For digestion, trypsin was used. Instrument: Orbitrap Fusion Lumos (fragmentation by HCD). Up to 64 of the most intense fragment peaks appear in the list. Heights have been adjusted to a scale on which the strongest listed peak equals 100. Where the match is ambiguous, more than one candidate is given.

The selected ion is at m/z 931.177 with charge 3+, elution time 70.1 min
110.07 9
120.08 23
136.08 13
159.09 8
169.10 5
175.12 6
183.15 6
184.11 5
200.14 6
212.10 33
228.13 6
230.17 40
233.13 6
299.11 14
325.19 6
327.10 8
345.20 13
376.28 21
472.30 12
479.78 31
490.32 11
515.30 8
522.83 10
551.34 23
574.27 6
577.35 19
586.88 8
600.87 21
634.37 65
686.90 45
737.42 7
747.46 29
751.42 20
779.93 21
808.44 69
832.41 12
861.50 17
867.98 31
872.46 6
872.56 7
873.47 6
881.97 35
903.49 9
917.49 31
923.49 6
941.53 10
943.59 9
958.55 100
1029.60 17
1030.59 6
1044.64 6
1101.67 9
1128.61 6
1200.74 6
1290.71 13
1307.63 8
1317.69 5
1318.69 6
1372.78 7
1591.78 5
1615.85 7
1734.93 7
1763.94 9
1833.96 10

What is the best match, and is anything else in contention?
[+229.1629]-DK[+229.1629]GLATGVGDEGGFAPNLGSNK[+229.1629]
Estimated confidence: 99%
Runners-up: -

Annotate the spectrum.
120.08 (imm F), 169.10 (internal AP), 184.11 (internal PN-28), 200.14 (internal NL-28), 212.10 (internal PN), 228.13 (internal NL), 230.17 (intact tag), 325.19 (internal PNL), 345.20 (b1), 376.28 (y1), 472.30 (b5^2+), 479.78 (y7^2+), 490.32 (y2), 515.30 (y8^2+), 522.83 (b6^2+), 551.34 (b7^2+), 577.35 (y3), 600.87 (b8^2+), 634.37 (y4), 686.90 (b10^2+), 747.46 (y5), 751.42 (b11^2+), 779.93 (b12^2+), 808.44 (b13^2+), 861.50 (y6), 872.56 (b4), 873.47 (b14-17^2+), 881.97 (b14^2+), 917.49 (b15^2+), 941.53 (y7-17), 943.59 (b5), 958.55 (y7), 1044.64 (b6), 1101.67 (b7), 1200.74 (b8), 1290.71 (y11), 1372.78 (b10), 1591.78 (y14), 1833.96 (b15)

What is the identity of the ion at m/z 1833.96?
mz=1833.96; ion=b15; description=the first 15 residues (DKGLATGVGDEGGFA), charge 1+